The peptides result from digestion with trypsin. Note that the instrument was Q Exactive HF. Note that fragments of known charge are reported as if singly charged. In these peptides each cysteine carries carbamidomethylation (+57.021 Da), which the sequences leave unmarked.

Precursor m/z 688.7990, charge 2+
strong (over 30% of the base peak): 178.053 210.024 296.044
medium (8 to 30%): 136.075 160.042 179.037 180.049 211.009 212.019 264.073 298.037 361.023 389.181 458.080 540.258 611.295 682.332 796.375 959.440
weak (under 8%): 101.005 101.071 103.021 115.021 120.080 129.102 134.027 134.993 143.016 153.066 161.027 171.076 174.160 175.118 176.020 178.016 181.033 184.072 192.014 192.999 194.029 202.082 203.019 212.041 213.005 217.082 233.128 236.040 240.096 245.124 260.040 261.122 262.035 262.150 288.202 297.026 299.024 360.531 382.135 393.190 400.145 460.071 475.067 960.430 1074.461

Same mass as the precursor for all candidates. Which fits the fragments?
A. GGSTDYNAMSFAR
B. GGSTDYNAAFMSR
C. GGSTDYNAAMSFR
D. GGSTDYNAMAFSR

Best fit: B
Series b and y, matched ions: 7 for A, 10 for B, 8 for C and 8 for D.

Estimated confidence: 99%
Annotation:
120.080 → Imm-F
136.075 → Imm-Y
175.118 → y1
184.072 → b3-H2O
202.082 → b3
245.124 → y2-NH3
262.150 → y2
393.190 → y3
400.145 → b5-H2O
540.258 → y4
611.295 → y5
682.332 → y6
796.375 → y7
959.440 → y8
1074.461 → y9